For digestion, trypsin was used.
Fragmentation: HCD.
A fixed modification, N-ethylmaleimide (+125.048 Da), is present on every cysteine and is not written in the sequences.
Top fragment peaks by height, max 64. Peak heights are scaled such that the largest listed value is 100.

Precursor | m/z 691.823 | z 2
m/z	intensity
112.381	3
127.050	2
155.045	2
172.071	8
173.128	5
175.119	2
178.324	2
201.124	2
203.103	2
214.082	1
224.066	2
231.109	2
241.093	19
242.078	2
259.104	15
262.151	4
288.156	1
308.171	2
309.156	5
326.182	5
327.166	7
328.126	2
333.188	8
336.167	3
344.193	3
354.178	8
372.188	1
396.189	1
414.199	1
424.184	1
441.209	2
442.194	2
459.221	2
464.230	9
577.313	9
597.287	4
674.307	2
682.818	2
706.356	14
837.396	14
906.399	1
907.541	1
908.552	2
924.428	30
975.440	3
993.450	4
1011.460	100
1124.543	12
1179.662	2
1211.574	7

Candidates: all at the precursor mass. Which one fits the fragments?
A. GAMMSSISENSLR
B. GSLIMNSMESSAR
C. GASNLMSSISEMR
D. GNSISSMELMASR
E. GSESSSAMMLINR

Answer: D

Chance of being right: 99%
Explained peaks: 175.12 = y1+ +R, 262.15 = y2+ +S, 333.19 = y3+ +A, 464.23 = y4+ +M, 577.31 = y5+ +L, 706.36 = y6+ +E, 837.40 = y7+ +M, 924.43 = y8+ +S, 1011.46 = y9+ +S, 1124.54 = y10+ +I, 1211.57 = y11+ +S, 172.07 = b2+ +GN, 259.10 = b3+ +S, 372.19 = b4+ +I, 459.22 = b5+ +S, 993.45 = y9-H2O+, 597.29 = y11-H2O++, 155.05 = b2-NH3+, 241.09 = b3-H2O+, 242.08 = b3-NH3+, 354.18 = b4-H2O+, 441.21 = b5-H2O+, 442.19 = b5-NH3+, 231.11 = a3+, 344.19 = a4+, 682.82 = prec-H2O++, 173.13 = internal-SI-CO, 201.12 = internal-SI, 288.16 = internal-SIS